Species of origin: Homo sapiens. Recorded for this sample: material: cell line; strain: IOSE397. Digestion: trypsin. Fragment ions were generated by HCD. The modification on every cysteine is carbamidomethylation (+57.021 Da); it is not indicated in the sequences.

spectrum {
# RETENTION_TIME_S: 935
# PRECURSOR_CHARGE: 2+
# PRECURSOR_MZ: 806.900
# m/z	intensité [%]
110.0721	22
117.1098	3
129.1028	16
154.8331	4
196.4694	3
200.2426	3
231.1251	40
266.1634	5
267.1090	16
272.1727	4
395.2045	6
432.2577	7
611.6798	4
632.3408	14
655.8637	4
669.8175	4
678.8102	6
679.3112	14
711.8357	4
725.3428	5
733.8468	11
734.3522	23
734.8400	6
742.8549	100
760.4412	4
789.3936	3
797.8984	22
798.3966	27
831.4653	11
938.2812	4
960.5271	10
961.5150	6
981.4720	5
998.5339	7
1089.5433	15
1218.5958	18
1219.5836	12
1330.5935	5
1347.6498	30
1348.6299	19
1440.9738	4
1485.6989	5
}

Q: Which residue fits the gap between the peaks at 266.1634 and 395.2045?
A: Gap: 129.0411 | Match: glutamate (E) | Residue mass: 129.0426

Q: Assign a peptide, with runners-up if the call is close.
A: KHEEEEAKAEREK, 0.99

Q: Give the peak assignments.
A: 432.26 y3 | 632.34 y5 | 760.44 y6 | 831.47 y7 | 960.53 y8 | 1089.54 y9 | 1218.60 y10 | 1347.65 y11 | 742.85 y12^2+ | 266.16 b2 | 395.20 b3 | 981.47 b8 | 733.85 b12^2+ | 129.10 y1-H2O | 1330.59 y11-NH3 | 734.35 y12-NH3^2+ | 725.34 b12-NH3^2+ | 797.90 prec-H2O^2+ | 798.40 prec-NH3^2+ | 267.11 internal HE | 110.07 imm H

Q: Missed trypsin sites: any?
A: Missed cleavages: 3; C-terminal to K1, K8 and R11.